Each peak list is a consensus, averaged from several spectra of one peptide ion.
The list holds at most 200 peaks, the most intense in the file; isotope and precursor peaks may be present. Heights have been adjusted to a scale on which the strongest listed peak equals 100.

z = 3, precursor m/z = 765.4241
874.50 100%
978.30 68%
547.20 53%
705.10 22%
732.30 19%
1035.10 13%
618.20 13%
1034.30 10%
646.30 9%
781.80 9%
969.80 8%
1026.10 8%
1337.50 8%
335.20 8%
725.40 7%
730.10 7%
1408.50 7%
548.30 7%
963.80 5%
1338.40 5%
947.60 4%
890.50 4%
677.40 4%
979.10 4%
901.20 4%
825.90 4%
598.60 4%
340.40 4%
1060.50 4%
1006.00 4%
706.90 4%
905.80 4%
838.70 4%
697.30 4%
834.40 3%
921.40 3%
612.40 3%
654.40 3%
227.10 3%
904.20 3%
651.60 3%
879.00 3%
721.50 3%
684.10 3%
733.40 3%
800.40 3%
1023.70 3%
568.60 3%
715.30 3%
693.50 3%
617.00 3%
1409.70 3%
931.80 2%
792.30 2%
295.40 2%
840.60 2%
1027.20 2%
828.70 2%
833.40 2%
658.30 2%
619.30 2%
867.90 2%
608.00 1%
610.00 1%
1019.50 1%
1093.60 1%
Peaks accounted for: 335.20: y2, 547.20: y4, 618.20: y5, 732.30: y6, 978.30: y18++, 1034.30: y19++, 227.10: b2, 340.40: b3, 947.60: b10, 725.40: b14++, 781.80: b15++, 874.50: b17++, 715.30: y6-NH3, 969.80: y18-NH3++, 548.30: y4 M+1, 619.30: y5 M+1, 733.40: y6 M+1
Best candidate: ILIPPAGTIAIIEFLNAPDC[Carbamidomethyl]R
Match confidence: probable
Also possible: n/a
PTMs: carbamidomethylation on C20 | Formula: C105H172N26O29S | Calculated monoisotopic mass: 2293.2504 Da | Share of listed intensity explained: 62% | Cleavages seen: 8 of 20 | From protein: Multiple RNA-binding domain-containing protein 1 (mrd1, O13620) | Organism: Schizosaccharomyces pombe | Residues the ladder does not order: P4-A10, I11-F14, P18-D19, C20-R21

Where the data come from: Biological source: Schizosaccharomyces pombe. The fragmentation method was CID. Fragment m/z values are accurate only to about 0.5.